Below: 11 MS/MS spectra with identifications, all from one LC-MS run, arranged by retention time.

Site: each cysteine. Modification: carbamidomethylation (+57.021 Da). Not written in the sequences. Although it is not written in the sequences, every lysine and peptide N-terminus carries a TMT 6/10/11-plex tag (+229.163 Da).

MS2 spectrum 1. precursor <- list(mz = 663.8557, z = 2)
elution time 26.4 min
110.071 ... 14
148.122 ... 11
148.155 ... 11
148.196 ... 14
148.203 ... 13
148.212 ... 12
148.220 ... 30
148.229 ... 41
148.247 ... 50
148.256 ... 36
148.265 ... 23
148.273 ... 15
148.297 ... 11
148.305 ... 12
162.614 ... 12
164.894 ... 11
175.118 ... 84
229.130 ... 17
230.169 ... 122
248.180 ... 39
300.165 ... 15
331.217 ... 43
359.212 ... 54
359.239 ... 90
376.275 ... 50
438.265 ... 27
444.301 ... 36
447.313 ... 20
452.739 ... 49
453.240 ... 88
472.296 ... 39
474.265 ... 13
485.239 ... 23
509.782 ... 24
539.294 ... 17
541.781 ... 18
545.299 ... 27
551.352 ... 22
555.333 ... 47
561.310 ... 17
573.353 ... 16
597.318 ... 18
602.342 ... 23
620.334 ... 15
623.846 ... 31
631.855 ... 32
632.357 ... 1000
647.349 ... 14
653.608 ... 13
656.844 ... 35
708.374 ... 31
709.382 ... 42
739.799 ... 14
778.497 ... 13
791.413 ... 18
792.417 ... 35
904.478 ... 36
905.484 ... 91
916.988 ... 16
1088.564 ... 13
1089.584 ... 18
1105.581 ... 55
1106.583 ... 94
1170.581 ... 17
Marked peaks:
ion	m/z
y1 +R	175.118
y3 +LA	359.239
y4 +D	474.265
y6 +PH	708.374
b1 +E	359.212
b2 +L	472.296
y2-NH3	229.130
y7-CH4SO	791.413
b3-CH4SO	555.333
a1	331.217
a2	444.301
precursor-CH4SO(2+)	631.855
H immonium	110.071
intact tag	230.169
Rank 1: ELM(+15.99)PHDLAR
P(correct): 0.90
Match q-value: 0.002

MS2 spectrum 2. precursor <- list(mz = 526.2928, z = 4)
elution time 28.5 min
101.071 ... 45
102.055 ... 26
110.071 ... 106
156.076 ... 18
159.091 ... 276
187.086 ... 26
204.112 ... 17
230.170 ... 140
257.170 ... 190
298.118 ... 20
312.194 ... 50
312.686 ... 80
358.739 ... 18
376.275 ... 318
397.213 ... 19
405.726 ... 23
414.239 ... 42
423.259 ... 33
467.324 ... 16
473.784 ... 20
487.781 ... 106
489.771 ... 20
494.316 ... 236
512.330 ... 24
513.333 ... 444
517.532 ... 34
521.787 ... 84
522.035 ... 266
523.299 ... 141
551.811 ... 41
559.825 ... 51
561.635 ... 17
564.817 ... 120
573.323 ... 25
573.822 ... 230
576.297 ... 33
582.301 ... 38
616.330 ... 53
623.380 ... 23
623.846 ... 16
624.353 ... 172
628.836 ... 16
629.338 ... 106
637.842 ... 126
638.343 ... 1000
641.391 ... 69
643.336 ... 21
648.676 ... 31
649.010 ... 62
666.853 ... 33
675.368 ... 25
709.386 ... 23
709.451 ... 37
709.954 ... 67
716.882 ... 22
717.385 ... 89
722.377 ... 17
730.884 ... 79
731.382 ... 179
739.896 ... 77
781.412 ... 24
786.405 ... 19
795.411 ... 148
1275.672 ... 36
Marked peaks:
ion	m/z
y1 +K	376.275
y2 +H	513.333
y2(2+)	257.170
y3 +Q	641.391
y4(2+) +W	414.239
b2(2+) +KE	358.739
b3(2+) +E	423.259
b4(2+) +E	487.781
b5(2+) +A	523.299
b6(2+) +T	573.822
b7 +E	1275.672
b7(2+)	638.343
b8(2+) +W	731.382
b9(2+) +Q	795.411
b10(3+) +H	576.297
y3-H2O	623.380
y3-NH3(2+)	312.686
y4-NH3(2+)	405.726
b6-H2O(2+)	564.817
b7-H2O(2+)	629.338
b8-H2O(2+)	722.377
b9-H2O(2+)	786.405
precursor-H2O(4+)	521.787
precursor-NH3(4+)	522.035
Q immonium	101.071
E immonium	102.055
H immonium	110.071
W immonium	159.091
intact tag	230.170
Rank 1: KEEEATEWQHK
P(correct): 0.99
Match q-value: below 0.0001

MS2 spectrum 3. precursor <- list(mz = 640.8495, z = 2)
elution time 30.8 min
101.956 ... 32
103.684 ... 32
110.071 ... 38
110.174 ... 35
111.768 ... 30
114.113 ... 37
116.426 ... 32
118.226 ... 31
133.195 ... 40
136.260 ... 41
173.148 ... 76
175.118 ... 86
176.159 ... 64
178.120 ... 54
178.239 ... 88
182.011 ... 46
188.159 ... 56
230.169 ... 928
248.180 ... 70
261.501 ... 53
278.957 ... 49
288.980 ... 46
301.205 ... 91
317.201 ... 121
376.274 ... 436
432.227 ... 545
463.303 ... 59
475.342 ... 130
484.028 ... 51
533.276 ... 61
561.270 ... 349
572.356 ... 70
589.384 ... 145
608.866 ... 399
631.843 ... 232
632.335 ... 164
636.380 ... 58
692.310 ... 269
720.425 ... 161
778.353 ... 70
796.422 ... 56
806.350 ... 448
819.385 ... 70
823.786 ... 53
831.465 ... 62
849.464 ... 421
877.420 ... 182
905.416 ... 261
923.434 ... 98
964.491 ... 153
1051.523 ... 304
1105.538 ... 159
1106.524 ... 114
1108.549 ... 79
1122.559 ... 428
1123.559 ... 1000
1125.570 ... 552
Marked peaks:
ion	m/z
y1 +K	376.274
y2 +V	475.342
y3 +N	589.384
y4 +M	720.425
y5 +E	849.464
y6 +D	964.491
b1 +S	317.201
b2 +D	432.227
b3 +E	561.270
b4 +M	692.310
b5 +N	806.350
b6 +V	905.416
y3-NH3	572.356
a3	533.276
a5	778.353
a6	877.420
precursor-H2O(2+)	631.843
precursor-NH3(2+)	632.335
intact tag	230.169
Rank 1: SDEMNVK
P(correct): 0.99
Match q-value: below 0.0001

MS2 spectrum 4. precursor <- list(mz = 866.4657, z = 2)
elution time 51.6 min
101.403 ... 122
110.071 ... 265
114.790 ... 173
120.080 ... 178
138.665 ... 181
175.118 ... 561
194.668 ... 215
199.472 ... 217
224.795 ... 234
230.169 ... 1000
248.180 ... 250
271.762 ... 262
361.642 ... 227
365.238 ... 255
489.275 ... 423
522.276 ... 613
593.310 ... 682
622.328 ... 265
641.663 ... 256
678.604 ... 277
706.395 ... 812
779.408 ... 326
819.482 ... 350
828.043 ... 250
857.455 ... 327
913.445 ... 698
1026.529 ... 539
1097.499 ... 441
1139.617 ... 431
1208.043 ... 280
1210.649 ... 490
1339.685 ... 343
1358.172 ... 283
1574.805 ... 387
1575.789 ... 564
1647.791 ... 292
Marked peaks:
ion	m/z
y1 +R	175.118
y4 +SNI	489.275
y8	913.445
y9 +I	1026.529
y10 +L	1139.617
y11 +A	1210.649
y12 +E	1339.685
b2 +YE	522.276
b3 +A	593.310
b4 +L	706.395
b5 +I	819.482
b9(2+)	622.328
b12(2+) +SNI	779.408
a1	365.238
precursor-H2O(2+)	857.455
H immonium	110.071
intact tag	230.169
Rank 1: YEALIGTHESNIR
P(correct): 0.99
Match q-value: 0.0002

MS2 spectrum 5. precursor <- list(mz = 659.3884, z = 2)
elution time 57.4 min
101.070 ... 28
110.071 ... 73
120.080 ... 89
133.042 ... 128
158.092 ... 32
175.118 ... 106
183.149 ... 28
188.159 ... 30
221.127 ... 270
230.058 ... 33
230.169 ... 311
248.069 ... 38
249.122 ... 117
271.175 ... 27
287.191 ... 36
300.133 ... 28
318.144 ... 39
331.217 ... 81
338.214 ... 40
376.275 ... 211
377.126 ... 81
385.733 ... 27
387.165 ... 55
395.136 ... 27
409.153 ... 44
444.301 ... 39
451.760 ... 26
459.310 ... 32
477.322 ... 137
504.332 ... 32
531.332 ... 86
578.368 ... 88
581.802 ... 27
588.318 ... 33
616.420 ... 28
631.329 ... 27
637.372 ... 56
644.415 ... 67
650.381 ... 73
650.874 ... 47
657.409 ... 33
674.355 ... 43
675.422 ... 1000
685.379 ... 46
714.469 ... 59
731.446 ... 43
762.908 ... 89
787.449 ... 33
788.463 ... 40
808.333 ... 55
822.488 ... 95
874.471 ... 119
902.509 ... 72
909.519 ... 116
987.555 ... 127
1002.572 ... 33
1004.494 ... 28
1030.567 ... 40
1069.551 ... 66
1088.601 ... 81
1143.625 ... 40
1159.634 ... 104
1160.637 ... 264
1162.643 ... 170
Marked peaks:
ion	m/z
y1 +R	175.118
y6	674.355
y8 +SL	874.471
y9 +L	987.555
b1 +T	331.217
b2 +L	444.301
b3 +S	531.332
b4 +L	644.415
b5 +S	731.446
b6 +G	788.463
b7 +N	902.509
b8 +Q	1030.567
y1-NH3	158.092
y2-NH3	271.175
a4	616.420
a8	1002.572
precursor-H2O(2+)	650.381
precursor-NH3(2+)	650.874
Q immonium	101.070
intact tag	230.169
Rank 1: TLSLSGNQLR
P(correct): 0.99
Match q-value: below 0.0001

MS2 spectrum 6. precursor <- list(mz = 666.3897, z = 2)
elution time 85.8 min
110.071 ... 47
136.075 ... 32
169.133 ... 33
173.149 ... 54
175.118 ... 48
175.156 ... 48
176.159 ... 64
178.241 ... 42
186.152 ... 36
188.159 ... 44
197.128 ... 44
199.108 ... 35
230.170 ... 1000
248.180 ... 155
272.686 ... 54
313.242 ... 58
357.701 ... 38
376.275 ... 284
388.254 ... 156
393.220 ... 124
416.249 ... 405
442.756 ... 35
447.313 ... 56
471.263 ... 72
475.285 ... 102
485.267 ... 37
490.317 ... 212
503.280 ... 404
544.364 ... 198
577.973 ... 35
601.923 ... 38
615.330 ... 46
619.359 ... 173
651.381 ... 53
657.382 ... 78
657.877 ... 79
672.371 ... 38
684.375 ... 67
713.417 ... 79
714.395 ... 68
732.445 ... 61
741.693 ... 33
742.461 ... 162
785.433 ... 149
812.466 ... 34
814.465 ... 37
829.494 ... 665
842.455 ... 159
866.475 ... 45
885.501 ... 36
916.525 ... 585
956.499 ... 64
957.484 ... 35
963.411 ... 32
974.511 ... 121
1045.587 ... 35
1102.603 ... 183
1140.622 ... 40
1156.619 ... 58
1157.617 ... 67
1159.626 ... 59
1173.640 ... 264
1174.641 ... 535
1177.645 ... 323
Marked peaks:
ion	m/z
y1 +K	376.275
y2 +N	490.317
y3 +E	619.359
y4 +L	732.445
y5 +P	829.494
y6 +S	916.525
b1 +W	416.249
b2 +S	503.280
b4 +PL	713.417
b5 +E	842.455
b6 +N	956.499
y5-NH3	812.466
b2-H2O	485.267
a1	388.254
a2	475.285
a5	814.465
precursor-H2O(2+)	657.382
precursor-NH3(2+)	657.877
intact tag	230.170
Rank 1: WSPLENK
P(correct): 0.99
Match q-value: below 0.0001
Probably co-isolated: QQEVAVGGAALPTPAK (3+), giving y2 447.313, y3 544.364, b3 615.330, b4 714.395, y5 742.461, b5 785.433, b10 1140.622

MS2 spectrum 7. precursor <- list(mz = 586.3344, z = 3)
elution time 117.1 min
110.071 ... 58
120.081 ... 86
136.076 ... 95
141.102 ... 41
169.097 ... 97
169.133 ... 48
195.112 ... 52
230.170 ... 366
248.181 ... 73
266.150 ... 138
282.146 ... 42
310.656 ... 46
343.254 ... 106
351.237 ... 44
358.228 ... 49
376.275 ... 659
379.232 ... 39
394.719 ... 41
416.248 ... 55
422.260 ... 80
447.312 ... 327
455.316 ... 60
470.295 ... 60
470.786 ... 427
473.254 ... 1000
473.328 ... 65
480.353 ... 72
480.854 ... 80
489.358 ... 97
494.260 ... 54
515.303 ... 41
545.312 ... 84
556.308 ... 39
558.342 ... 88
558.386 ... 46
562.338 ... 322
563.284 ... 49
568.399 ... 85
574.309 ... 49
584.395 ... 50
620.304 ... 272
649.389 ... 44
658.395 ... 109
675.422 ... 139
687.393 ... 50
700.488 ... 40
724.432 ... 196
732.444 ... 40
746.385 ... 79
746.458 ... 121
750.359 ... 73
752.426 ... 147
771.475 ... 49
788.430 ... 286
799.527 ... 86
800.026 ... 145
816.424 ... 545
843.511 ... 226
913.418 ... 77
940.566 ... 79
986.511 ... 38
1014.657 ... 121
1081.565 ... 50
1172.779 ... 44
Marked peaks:
ion	m/z
y4	574.309
y5 +I	687.393
y8 +NNA	986.511
b3 +VSE	545.312
b4 +I	658.395
b5 +I	771.475
H immonium	110.071
Y immonium	136.076
intact tag	230.170
Rank 1: VSEIINNAIVHYR
P(correct): 0.90
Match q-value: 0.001

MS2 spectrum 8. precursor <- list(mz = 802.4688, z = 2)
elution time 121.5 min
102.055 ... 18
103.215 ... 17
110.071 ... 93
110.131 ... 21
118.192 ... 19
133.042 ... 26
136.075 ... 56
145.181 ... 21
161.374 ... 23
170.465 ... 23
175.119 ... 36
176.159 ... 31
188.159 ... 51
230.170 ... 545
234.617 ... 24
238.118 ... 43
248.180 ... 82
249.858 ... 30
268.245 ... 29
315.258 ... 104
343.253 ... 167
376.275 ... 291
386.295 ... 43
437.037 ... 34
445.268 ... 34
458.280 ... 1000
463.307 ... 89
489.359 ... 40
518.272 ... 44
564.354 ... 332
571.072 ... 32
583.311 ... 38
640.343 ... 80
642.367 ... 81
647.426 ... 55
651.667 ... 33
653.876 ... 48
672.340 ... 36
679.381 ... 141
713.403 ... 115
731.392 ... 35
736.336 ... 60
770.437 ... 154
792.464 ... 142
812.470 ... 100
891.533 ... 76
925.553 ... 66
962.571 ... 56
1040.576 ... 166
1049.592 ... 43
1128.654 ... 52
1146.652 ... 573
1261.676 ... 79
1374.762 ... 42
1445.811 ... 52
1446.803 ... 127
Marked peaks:
ion	m/z
y1 +K	376.275
y2 +S	463.307
y3 +T	564.354
y4 +D	679.381
y5 +L	792.464
y6 +V	891.533
y7 +A	962.571
y8 +S	1049.592
y9 +P	1146.652
y10 +D	1261.676
b1 +L	343.253
b2 +D	458.280
b4 +PS	642.367
b5 +A	713.403
b6 +V	812.470
b7 +L	925.553
b8 +D	1040.576
a1	315.258
internal PSAVLD	583.311
intact tag	230.170
Rank 1: LDPSAVLDTSK
P(correct): 0.99
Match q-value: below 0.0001

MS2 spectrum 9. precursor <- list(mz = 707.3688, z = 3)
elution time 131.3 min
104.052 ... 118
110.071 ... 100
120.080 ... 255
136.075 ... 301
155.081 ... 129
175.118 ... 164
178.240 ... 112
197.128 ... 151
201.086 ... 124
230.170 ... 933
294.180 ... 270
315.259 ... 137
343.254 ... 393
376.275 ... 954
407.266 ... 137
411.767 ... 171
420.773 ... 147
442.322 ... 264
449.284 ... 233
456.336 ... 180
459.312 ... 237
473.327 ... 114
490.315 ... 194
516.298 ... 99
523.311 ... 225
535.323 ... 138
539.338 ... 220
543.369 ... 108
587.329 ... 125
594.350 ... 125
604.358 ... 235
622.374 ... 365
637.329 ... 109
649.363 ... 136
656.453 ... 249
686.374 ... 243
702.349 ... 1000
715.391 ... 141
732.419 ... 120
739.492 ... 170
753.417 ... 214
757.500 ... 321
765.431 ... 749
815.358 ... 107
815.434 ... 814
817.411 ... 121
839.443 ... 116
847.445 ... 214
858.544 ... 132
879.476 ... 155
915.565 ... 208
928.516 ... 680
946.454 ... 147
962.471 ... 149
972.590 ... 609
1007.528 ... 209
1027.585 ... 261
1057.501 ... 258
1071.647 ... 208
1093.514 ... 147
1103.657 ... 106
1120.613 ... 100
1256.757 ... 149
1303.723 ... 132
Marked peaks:
ion	m/z
y1 +K	376.275
y2 +N	490.315
y3 +N	604.358
y4 +Q	732.419
y5 +D	847.445
y6 +D	962.471
y7 +M	1093.514
b1 +L	343.254
b4 +EDD	702.349
b5 +I	815.434
b6 +L	928.516
b7 +V	1027.585
y4-NH3	715.391
a1	315.259
M immonium	104.052
intact tag	230.170
Rank 1: LEDDILVMDDQNNK
P(correct): 0.99
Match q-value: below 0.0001

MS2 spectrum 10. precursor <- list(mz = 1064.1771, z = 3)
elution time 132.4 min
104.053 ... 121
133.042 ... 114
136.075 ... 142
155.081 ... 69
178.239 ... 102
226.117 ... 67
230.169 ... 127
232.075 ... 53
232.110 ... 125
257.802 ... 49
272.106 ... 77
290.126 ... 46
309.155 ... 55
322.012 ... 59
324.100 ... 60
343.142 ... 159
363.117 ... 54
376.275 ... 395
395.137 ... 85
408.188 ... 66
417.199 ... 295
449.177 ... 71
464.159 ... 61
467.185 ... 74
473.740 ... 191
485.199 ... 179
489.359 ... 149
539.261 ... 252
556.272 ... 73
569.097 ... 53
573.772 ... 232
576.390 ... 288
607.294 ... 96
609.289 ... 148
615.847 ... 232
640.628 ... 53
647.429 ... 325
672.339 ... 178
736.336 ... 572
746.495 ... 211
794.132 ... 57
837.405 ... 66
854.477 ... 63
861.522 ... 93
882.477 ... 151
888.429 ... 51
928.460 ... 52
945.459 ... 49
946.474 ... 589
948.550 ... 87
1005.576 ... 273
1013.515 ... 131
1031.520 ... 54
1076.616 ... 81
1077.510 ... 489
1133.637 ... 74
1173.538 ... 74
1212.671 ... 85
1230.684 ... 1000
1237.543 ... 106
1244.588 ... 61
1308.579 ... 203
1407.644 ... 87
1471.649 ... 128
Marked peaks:
ion	m/z
y1 +K	376.275
y2 +I	489.359
y3 +S	576.390
y4 +A	647.429
y5 +V	746.495
y6 +D	861.522
y7 +S	948.550
y8 +G	1005.576
y9 +A	1076.616
y10 +G	1133.637
y11 +P	1230.684
y11(2+)	615.847
b3 +M(+15.99)TE	607.294
b4 +E	736.336
b6 +PL	946.474
b7 +M	1077.510
b8 +C	1237.543
b9 +A	1308.579
b10 +Y	1471.649
y11-H2O	1212.671
b4-CH4SO	672.339
b6-CH4SO	882.477
b6-H2O	928.460
b7-CH4SO	1013.515
b8-CH4SO	1173.538
b9-CH4SO	1244.588
b10-CH4SO	1407.644
internal PG	155.081
internal PGA	226.117
internal CA	232.075
internal YC	324.100
internal MCA	363.117
internal CAY	395.137
internal PGAGSD	485.199
M immonium	104.053
C(cam) immonium	133.042
Y immonium	136.075
intact tag	230.169
Rank 1: M(+15.99)TEEPLMCAYCVTEPGAGSDVASIK
P(correct): 0.99
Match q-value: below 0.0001

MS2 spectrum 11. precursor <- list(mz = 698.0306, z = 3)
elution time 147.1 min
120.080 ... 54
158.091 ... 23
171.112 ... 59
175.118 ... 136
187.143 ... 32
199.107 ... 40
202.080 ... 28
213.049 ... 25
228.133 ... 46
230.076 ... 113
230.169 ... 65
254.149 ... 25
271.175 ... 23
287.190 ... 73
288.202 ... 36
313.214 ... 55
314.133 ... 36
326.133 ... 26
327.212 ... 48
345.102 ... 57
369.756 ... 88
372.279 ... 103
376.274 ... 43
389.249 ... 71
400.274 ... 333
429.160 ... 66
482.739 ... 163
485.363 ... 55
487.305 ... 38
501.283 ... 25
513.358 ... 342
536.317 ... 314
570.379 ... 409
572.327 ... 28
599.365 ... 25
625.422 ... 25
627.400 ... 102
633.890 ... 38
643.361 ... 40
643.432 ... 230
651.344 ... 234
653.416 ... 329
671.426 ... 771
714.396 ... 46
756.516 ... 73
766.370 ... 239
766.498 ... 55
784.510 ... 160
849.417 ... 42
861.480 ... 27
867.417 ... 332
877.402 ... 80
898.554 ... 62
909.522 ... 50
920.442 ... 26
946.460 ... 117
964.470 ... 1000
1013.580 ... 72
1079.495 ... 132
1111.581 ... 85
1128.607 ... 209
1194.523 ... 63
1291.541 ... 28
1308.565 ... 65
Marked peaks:
ion	m/z
y1 +R	175.118
y2 +L	288.202
y3 +T	389.249
y4 +F	536.317
y5 +D	651.344
y6 +D	766.370
y7 +T	867.417
y8 +P	964.470
y8(2+)	482.739
y9 +D	1079.495
y10 +D	1194.523
y11 +N	1308.565
b1 +G	287.190
b2 +L	400.274
b3 +L	513.358
b4 +G	570.379
b5 +T	671.426
b6 +L	784.510
b7 +N	898.554
b8 +D	1013.580
b9 +D	1128.607
y1-NH3	158.091
y2-NH3	271.175
y8-H2O	946.460
y11-NH3	1291.541
b5-H2O	653.416
b6-H2O	766.498
b9-NH3	1111.581
a2	372.279
a3	485.363
a5	643.432
a6	756.516
internal LG	171.112
internal PT	199.107
internal ND-CO	202.080
internal LN	228.133
internal ND	230.076
internal DPT	314.133
internal NDD	345.102
internal DDPT	429.160
F immonium	120.080
intact tag	230.169
Rank 1: GLLGTLNDDPTDDFTLR
P(correct): 0.99
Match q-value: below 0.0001

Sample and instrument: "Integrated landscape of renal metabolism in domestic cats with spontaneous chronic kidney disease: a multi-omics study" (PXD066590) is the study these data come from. Sample from Felis catus. Sample conditions: material: kidney cortex. Digestion was done with trypsin. The mass spectrometer used for acquisition was Orbitrap Fusion Lumos.